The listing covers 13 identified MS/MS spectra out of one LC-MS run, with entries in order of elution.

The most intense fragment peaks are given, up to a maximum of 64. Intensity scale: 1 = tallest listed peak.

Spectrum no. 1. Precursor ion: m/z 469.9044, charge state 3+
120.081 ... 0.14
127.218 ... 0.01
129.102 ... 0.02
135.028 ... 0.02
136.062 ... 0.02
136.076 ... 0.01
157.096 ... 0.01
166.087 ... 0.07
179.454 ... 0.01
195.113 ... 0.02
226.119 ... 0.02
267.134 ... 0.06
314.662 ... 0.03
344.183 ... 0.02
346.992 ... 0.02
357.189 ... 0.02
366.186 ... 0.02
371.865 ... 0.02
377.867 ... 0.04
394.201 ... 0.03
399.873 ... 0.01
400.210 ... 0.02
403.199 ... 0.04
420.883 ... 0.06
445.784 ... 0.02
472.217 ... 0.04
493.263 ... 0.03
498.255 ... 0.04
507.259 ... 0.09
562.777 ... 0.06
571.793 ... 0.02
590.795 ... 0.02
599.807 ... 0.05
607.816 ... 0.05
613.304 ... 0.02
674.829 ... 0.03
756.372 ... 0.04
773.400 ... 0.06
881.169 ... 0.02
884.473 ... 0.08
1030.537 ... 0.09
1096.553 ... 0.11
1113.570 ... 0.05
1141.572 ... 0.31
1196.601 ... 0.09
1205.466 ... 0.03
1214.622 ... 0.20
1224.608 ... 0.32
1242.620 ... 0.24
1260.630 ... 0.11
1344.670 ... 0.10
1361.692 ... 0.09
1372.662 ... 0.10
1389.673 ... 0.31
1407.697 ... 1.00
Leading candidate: READRQKEQTF [confident]
Precursor error: +0.8 ppm; Matched intensity: 62%; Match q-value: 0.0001
Peaks accounted for:
y1	166.087
y2	267.134
b3	357.189
b4	472.217
b5(2+)	314.662
b6	756.372
b7	884.473
b8(2+)	507.259
b9	1141.572
b10	1242.620
b8-H2O(2+)	498.255
b9-NH3(2+)	562.777
b10-H2O	1224.608
b10-NH3(2+)	613.304
a9	1113.570
a10	1214.622
precursor	1407.697
imm F	120.081

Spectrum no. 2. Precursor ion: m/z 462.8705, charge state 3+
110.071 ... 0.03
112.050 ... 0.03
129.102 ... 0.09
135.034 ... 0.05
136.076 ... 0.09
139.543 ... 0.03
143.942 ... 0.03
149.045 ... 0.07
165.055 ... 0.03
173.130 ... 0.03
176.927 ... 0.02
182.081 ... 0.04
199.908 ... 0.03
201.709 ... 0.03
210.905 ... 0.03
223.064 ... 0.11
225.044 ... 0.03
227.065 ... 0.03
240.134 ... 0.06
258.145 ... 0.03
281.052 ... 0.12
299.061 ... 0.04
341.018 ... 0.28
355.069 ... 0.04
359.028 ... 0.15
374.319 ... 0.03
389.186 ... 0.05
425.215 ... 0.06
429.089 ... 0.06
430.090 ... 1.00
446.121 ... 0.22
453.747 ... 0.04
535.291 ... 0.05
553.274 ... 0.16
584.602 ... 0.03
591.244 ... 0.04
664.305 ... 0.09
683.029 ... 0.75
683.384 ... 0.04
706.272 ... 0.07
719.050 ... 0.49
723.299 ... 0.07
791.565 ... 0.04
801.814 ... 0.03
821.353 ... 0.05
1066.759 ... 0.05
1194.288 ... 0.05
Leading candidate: KEMDSDQQRSY [fairly confident]
Precursor error: +1.1 ppm; Matched intensity: 14%; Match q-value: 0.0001
Peaks accounted for:
y1	182.081
y3	425.215
y4	553.274
b2	258.145
b3	389.186
b5	591.244
b6	706.272
y5-NH3	664.305
b2-H2O	240.134
imm Y	136.076

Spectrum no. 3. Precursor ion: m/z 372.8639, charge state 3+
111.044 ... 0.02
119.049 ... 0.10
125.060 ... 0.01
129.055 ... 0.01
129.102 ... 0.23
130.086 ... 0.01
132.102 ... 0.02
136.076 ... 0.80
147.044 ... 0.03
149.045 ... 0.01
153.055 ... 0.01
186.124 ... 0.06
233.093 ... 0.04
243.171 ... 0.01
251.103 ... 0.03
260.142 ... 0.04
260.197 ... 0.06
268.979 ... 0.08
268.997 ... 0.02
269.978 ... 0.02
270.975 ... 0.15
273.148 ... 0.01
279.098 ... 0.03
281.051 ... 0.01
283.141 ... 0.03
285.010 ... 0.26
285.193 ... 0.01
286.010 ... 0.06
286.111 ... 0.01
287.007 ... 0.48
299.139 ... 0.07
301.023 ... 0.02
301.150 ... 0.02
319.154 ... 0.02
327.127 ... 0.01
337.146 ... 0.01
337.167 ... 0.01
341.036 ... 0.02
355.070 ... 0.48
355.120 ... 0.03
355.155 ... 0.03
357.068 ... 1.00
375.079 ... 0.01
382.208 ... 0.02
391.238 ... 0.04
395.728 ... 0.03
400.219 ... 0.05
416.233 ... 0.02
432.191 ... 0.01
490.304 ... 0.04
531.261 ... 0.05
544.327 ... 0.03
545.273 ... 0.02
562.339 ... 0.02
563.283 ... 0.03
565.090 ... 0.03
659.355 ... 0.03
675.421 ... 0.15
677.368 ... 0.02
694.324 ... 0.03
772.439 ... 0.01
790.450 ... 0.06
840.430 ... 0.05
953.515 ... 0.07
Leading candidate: YYDGKVMKL [confident]
Precursor error: +1.2 ppm; Matched intensity: 28%; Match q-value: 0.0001
Peaks accounted for:
y1	132.102
y2	260.197
y3	391.238
y4	490.304
y6	675.421
y7	790.450
y7(2+)	395.728
y8	953.515
y2-NH3	243.171
y7-H2O	772.439
a2	299.139
int. GKV	285.193
int. DGK	301.150
int. DGKV	400.219
int. GKVM	416.233
imm Y	136.076

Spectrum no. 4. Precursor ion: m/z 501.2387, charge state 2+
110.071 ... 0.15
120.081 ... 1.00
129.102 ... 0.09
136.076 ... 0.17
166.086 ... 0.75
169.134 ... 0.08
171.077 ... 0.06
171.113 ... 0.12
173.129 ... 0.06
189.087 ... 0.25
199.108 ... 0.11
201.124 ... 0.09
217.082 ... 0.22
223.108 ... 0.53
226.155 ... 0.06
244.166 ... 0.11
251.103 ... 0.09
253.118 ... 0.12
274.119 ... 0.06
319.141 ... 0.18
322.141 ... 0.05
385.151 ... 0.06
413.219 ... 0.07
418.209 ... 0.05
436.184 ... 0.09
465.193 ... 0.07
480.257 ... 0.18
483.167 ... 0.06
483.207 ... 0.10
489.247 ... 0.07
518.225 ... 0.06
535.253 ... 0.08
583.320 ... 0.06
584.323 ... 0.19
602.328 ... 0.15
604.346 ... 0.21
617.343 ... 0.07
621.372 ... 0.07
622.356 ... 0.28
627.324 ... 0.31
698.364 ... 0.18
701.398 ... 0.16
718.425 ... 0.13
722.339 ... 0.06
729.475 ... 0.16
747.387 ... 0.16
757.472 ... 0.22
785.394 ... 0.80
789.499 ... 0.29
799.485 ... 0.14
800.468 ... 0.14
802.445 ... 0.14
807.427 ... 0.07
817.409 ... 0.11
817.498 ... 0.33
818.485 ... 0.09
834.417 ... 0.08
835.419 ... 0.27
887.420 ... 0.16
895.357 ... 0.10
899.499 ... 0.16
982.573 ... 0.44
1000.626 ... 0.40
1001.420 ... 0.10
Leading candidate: SESAFSARF [confident]
Precursor error: +1.4 ppm; Matched intensity: 32%; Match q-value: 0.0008
Peaks accounted for:
y1	166.086
y4	480.257
y5	627.324
y6	698.364
y7	785.394
b2	217.082
a2	189.087
imm F	120.081
Further peaks fit a co-eluting peptide: TPTVIAVHY (2+, m/z 500.78): b2 199.108, y2 319.141, y3 418.209, y4 489.247, y5 602.328, y6 701.398, y7 802.445, y8 899.499

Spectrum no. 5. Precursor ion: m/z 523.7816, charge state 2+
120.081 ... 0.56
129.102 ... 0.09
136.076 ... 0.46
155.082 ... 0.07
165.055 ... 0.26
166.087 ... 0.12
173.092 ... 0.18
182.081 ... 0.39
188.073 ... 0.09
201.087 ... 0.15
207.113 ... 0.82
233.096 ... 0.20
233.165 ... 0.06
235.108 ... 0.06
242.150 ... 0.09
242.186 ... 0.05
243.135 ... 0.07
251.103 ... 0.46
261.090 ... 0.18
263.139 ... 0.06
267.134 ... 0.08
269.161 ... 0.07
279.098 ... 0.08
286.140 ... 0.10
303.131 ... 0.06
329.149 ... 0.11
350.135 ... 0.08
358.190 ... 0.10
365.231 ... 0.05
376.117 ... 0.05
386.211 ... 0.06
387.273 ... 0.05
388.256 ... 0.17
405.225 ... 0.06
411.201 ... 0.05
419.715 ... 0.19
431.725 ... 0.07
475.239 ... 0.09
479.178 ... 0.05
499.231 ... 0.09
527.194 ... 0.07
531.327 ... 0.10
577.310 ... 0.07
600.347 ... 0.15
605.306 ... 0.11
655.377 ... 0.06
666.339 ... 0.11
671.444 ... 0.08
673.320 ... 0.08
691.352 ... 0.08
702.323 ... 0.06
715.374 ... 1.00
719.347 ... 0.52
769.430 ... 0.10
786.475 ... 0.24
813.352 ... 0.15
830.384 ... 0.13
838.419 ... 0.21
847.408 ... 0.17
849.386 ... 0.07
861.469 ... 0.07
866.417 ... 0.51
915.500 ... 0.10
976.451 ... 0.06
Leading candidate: MEDGLIKQI [fairly confident]
Precursor error: +0.8 ppm; Matched intensity: 10%; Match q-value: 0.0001
Peaks accounted for:
y3	388.256
y6	671.444
y7	786.475
b2	261.090
b3	376.117
y2-H2O	242.150
y2-NH3	243.135
a2	233.096
Further peaks fit a co-eluting peptide: AEGPHINFY (2+, m/z 524.25): y1 182.081, b2 201.087, y2 329.149, b6 605.306, b7 719.347, y7 847.408, b8 866.417, y8 976.451

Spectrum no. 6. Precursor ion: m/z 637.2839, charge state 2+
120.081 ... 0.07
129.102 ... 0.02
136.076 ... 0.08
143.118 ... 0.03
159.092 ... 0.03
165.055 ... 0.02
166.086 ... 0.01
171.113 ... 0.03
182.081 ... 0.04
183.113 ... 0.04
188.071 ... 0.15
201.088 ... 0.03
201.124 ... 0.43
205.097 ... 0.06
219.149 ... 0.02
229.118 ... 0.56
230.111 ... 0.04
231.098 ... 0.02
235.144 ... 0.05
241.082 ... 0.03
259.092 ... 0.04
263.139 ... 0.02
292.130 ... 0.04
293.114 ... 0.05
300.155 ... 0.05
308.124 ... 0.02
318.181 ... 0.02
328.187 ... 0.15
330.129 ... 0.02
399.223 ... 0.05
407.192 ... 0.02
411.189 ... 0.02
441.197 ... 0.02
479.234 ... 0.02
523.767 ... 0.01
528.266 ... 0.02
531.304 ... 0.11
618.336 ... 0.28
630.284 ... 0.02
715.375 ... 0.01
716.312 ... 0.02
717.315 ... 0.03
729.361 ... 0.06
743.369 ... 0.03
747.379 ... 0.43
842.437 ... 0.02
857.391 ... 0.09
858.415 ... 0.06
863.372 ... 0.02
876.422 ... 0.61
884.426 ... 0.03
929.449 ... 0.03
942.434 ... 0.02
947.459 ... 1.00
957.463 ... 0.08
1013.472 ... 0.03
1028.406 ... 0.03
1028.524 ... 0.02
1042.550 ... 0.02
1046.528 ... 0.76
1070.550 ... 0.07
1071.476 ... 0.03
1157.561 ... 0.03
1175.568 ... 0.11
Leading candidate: EEVTQEFTQY [fairly confident]
Precursor error: +1.8 ppm; Matched intensity: 7%; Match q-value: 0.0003
Peaks accounted for:
y1	182.081
y3	411.189
b2	259.092
b6	716.312
b7	863.372
y2-H2O	292.130
y2-NH3	293.114
b2-H2O	241.082
b4-H2O	441.197
a2	231.098
imm F	120.081
imm Y	136.076
Further peaks fit a co-eluting peptide: VEVAEESGRLW (2+, m/z 637.82): y1 205.097, b2 229.118, y2 318.181, b3 328.187, b4 399.223, b5 528.266, y4 531.304, y5 618.336, y6 747.379, y7 876.422, y8 947.459, b9 957.463, y9 1046.528, b10 1070.550, y10 1175.568

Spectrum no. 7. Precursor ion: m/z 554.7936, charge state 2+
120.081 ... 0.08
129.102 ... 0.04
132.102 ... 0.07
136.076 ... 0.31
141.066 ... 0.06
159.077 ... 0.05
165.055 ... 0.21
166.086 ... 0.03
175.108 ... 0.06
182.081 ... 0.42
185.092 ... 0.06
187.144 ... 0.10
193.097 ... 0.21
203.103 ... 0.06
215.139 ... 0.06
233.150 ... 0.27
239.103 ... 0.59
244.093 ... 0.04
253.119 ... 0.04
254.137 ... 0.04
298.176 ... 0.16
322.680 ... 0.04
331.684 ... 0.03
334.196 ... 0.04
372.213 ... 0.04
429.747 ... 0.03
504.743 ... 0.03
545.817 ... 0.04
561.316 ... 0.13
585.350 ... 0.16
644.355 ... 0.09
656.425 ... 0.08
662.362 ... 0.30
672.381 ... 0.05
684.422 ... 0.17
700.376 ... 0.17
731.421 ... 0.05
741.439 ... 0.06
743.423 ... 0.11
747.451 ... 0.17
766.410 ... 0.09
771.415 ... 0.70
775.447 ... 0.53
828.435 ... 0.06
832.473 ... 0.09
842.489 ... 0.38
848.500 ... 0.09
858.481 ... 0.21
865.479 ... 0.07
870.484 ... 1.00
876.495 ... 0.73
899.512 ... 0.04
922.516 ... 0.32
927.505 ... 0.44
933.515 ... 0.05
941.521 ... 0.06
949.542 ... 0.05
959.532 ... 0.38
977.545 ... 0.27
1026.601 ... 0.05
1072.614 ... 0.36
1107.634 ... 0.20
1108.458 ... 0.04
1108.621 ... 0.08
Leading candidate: GEPRFIAVGY [confident]
Precursor error: +1.2 ppm; Matched intensity: 45%; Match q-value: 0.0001
Peaks accounted for:
y1	182.081
y2	239.103
y8	922.516
b6	700.376
b7	771.415
b8	870.484
b9	927.505
a2	159.077
a6	672.381
a7	743.423
a8	842.489
a9	899.512
int. PRFIA	585.350
int. PRFIAV	684.422
imm F	120.081
imm Y	136.076
Further peaks fit a co-eluting peptide: RYLQTLTTI (2+, m/z 554.82): y1 132.102, y2 233.150, y3 334.196, b4 561.316, b5 662.362, b6 775.447, b7 876.495, b8 977.545

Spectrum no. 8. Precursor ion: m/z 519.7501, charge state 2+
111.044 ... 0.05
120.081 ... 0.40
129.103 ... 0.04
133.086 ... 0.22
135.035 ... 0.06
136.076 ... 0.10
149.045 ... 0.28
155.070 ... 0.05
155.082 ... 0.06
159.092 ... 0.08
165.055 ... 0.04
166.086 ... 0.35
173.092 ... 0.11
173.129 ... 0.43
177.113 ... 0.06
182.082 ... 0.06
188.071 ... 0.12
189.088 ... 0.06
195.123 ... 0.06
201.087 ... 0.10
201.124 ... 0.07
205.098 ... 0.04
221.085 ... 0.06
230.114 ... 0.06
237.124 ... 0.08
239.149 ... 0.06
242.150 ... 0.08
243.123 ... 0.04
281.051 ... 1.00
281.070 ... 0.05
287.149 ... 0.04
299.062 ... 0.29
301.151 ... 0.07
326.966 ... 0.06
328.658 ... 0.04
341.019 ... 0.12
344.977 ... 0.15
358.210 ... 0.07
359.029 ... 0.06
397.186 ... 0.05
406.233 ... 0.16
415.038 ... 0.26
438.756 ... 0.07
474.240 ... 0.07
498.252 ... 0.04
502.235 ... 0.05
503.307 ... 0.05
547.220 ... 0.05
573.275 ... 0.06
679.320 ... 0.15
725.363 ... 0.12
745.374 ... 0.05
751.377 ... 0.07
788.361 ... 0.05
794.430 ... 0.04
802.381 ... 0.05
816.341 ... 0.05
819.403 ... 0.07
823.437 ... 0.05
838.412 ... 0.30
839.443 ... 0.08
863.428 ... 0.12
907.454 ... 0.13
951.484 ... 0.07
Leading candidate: AEMGLATQAF [confident]
Precursor error: +0.4 ppm; Matched intensity: 23%; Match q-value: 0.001
Peaks accounted for:
y1	166.086
y2	237.124
y8	838.412
b2	201.087
b5	502.235
b6	573.275
b8	802.381
a2	173.092
a5	474.240
int. GLA	242.150
int. ATQ	301.151
imm F	120.081

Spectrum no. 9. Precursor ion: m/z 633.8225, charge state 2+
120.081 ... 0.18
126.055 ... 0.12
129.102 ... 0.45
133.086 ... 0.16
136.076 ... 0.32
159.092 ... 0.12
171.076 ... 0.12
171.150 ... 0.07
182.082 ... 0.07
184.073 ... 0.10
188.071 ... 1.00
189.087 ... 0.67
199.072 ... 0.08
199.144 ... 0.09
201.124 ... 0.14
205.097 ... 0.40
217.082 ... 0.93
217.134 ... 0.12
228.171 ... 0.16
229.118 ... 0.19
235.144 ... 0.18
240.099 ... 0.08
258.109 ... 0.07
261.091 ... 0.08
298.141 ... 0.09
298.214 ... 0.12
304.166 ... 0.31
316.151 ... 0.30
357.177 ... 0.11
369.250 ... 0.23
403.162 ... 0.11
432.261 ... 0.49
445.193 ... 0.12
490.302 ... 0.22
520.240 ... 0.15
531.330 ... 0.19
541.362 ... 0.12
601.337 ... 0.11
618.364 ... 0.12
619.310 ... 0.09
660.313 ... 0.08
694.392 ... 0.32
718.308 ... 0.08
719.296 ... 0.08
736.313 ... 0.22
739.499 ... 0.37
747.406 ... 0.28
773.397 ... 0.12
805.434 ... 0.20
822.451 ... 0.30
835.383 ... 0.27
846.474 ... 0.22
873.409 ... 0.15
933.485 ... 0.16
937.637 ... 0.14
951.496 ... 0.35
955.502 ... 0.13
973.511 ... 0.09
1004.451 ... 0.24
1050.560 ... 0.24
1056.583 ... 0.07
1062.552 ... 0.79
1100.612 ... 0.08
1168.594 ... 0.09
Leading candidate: SEVEQYVKVW [confident]
Precursor error: +1.0 ppm; Matched intensity: 57%; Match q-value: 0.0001
Peaks accounted for:
y1	205.097
y2	304.166
y3	432.261
y4	531.330
y5	694.392
y6	822.451
y7	951.496
y8	1050.560
b2	217.082
b3	316.151
b4	445.193
b6	736.313
b7	835.383
b9	1062.552
y7-H2O	933.485
b2-H2O	199.072
b3-H2O	298.141
b6-H2O	718.308
a2	189.087
int. EV-CO	201.124
int. VK	228.171
int. EV	229.118
int. EQ-H2O	240.099
int. EQ	258.109
int. VEQ	357.177
int. YVKV	490.302
int. VEQY	520.240
imm Y	136.076
imm W	159.092

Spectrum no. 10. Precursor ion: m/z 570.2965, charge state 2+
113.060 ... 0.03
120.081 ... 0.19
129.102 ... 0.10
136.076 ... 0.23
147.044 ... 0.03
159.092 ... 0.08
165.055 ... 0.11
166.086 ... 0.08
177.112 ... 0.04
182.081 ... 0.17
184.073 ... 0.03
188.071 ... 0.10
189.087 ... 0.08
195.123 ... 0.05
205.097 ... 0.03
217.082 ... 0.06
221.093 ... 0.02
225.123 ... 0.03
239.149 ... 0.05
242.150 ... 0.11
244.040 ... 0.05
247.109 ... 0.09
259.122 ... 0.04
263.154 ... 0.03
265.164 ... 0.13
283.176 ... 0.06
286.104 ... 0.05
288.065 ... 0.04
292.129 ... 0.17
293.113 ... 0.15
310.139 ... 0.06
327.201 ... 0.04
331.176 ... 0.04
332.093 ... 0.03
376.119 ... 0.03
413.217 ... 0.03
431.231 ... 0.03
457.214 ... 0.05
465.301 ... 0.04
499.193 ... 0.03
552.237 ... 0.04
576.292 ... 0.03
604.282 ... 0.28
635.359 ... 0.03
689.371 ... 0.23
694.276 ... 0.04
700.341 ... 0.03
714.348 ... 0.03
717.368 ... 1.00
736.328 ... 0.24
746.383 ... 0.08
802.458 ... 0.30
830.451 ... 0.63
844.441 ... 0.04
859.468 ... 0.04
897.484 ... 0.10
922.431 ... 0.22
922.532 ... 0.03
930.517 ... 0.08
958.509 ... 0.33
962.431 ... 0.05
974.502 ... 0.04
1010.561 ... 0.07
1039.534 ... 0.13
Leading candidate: RENGFLLQY [confident]
Precursor error: +1.2 ppm; Matched intensity: 59%; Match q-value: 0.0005
Peaks accounted for:
y1	182.081
y2	310.139
b4	457.214
b5	604.282
b6	717.368
b7	830.451
b8	958.509
y2-H2O	292.129
y2-NH3	293.113
b6-NH3	700.341
a5	576.292
a6	689.371
a7	802.458
a8	930.517
int. GF	205.097
int. LQ	242.150
imm F	120.081
imm Y	136.076

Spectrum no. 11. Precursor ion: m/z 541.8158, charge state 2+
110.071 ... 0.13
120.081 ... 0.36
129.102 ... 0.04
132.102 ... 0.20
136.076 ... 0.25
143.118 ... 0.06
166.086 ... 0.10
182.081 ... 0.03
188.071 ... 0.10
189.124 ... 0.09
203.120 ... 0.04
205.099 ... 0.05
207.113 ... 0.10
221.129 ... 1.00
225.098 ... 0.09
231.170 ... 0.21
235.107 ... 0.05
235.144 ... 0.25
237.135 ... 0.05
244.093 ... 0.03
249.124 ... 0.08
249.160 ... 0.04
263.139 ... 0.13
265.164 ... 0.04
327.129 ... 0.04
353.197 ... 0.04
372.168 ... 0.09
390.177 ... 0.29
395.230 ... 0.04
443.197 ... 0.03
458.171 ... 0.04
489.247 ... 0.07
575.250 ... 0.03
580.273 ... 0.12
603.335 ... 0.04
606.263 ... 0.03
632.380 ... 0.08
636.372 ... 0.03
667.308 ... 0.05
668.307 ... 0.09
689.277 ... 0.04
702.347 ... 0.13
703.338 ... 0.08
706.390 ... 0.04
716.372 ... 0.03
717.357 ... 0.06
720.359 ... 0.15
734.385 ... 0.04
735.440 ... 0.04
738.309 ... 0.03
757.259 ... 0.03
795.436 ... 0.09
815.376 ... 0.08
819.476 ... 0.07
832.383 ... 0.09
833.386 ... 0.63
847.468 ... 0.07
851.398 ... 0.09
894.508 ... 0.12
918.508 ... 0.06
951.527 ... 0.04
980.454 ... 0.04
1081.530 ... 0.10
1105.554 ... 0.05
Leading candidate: KYLNIYVGL [fairly confident]
Precursor error: -0.1 ppm; Matched intensity: 13%; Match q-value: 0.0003
Peaks accounted for:
y1	132.102
y2	189.124
b5	632.380
b6	795.436
b7	894.508
b8	951.527
imm Y	136.076
Further peaks fit a co-eluting peptide: TFDDIVHSF (2+, m/z 540.75): y1 166.086, b2 249.124, y3 390.177, y4 489.247, y6 717.357, y7 832.383

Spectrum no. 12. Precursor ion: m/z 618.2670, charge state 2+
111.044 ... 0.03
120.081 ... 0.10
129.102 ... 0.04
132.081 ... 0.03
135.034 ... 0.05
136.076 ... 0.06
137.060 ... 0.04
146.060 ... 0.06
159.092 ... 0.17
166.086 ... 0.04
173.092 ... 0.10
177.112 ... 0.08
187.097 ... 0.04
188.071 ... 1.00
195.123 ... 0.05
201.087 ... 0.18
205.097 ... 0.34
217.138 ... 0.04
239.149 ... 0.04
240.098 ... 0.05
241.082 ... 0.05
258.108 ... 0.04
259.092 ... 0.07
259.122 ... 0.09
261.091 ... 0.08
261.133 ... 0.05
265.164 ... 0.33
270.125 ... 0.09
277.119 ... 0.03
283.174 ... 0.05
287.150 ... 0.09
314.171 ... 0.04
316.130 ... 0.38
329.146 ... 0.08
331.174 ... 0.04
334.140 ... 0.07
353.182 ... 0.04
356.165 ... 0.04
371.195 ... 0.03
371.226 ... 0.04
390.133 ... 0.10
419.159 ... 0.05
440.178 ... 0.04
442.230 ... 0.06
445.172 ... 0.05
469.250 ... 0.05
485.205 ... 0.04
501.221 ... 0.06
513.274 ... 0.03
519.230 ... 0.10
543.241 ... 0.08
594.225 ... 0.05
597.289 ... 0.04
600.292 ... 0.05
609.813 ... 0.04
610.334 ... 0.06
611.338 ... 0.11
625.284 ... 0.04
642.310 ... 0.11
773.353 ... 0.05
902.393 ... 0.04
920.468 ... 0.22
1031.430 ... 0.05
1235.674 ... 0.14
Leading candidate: AEAEQLMEEW [confident]
Precursor error: +1.5 ppm; Matched intensity: 33%; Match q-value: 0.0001
Peaks accounted for:
y1	205.097
y2	334.140
y4	594.225
b2	201.087
b6	642.310
b7	773.353
b8	902.393
b9	1031.430
y2-H2O	316.130
y3-H2O	445.172
b6-NH3	625.284
a2	173.092
int. AEQ	329.146
int. EQL-H2O	353.182
int. EQL	371.195
int. MEE	390.133
int. AEQL	442.230
imm W	159.092

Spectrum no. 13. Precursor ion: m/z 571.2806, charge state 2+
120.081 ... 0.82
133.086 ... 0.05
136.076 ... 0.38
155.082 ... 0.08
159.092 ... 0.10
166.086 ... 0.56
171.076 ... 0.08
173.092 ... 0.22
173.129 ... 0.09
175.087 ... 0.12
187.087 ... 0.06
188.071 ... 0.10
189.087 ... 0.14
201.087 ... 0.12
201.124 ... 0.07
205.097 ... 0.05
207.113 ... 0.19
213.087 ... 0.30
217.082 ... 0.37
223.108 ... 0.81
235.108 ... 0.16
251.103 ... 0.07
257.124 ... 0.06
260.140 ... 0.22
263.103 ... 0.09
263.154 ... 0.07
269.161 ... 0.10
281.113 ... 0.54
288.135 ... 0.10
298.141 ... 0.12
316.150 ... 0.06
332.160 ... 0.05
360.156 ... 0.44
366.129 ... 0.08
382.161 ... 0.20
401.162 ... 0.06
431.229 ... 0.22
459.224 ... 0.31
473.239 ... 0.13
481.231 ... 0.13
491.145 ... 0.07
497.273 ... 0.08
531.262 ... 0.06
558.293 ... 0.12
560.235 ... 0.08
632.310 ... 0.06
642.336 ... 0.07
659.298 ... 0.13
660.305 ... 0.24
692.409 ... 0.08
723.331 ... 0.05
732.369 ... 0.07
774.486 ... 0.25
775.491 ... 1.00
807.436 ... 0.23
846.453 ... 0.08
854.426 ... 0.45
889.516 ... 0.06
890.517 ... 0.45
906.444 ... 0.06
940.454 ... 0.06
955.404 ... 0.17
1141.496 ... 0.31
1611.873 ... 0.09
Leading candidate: TWDELVEHL [fairly confident]
Precursor error: +1.3 ppm; Matched intensity: 9%; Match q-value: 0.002
Peaks accounted for:
y2	269.161
y4	497.273
y7	854.426
b2	288.135
a2	260.140
imm W	159.092
Further peaks fit a co-eluting peptide: AEPDFVVTDF (2+, m/z 570.27): y1 166.086, b2 201.087, y2 281.113, b3 298.141, y3 382.161, y4 481.231, b5 560.235

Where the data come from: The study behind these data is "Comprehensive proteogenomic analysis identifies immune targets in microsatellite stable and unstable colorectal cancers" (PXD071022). Origin (species): Homo sapiens. Conditions of this sample: material: primary tumor tissue (sigmoid colon); clinical group: colon adenocarcinoma; extract: HLA class I peptides (W6/32 immunoprecipitation). Protease treatment was omitted before the peptides were measured. Source instrument: Orbitrap Ascend.